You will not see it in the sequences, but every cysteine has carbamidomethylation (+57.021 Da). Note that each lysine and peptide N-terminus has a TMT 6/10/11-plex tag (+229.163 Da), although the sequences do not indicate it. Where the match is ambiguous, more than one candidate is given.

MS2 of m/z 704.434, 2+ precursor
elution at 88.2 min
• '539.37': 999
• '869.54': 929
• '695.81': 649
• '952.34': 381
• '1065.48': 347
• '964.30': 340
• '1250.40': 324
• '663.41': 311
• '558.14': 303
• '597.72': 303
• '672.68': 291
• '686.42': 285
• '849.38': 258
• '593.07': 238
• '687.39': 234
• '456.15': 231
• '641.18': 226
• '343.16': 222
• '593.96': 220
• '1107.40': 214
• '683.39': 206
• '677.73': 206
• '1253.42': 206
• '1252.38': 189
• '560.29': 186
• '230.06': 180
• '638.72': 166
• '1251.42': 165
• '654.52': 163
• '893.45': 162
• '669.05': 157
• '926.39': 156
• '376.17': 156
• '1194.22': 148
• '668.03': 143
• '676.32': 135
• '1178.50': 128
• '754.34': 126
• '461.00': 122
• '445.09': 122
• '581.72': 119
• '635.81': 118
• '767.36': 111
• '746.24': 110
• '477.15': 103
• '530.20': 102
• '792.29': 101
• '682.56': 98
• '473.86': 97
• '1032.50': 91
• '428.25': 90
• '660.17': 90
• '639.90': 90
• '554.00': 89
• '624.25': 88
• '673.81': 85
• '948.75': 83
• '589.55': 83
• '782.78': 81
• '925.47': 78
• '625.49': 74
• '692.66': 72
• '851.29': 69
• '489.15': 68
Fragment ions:
376.17	y1 +K
539.37	y2 +Y
767.36	y4 +LD
952.34	y6 +GQ
1065.48	y7 +I
343.16	b1 +L
456.15	b2 +I
641.18	b4 +GQ
754.34	b5 +L
869.54	b6 +D
1032.50	b7 +Y
624.25	b4-NH3
851.29	b6-H2O
428.25	a2
695.81	parent-H2O++
First choice: LIGQLDYK
Probability correct: 0.99
Theoretical neutral mass: 1406.8539 Da | Intensity explained: 37% | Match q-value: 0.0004 | Protein: Trifunctional enzyme subunit alpha, mitochondrial (Hadha, Q8BMS1) | Taxon: Mus musculus | Order taken from the database: G3-Q4

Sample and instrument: Organism(s): Mus musculus. Sample conditions: material: jejunal tissue. Digestion enzyme: trypsin. The measurements used Orbitrap Fusion Lumos as the mass spectrometer and CID for fragmentation. Low-resolution MS/MS; allow 0.5 m/z on fragment masses.